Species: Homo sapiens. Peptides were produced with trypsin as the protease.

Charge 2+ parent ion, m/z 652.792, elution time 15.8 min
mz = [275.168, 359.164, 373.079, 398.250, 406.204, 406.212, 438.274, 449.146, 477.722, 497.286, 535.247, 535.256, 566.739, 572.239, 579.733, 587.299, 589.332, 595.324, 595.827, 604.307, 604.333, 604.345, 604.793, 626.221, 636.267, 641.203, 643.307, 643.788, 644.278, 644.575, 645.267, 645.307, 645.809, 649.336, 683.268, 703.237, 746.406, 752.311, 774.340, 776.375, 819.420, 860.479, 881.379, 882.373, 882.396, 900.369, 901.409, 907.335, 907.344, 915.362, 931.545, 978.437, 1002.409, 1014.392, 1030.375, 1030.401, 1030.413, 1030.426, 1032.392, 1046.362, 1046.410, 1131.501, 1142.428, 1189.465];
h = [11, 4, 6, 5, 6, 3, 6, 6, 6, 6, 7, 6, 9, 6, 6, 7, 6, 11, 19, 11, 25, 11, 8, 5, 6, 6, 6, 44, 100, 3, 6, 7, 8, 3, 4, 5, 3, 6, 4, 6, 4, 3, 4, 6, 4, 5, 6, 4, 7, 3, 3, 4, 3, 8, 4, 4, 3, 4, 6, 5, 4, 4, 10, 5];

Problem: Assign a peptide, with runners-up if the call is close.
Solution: {"QLRY[Phospho]EEMQK": "very strong, 99%"}

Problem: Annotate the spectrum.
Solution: 275.17 = y(2)+, 398.25 = b(3)+, 406.21 = y(3)+, 535.26 = y(4)+, 579.73 = b(8)++, 643.79 = p-H2O++, 644.28 = p-NH3++, 752.31 = b(5)-H2O+, 907.34 = y(6)+, 1002.41 = a(7)+, 1030.40 = b(7)+, 1046.41 = y(7)-NH3+

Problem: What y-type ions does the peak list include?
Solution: y2, y3, y4 and y6.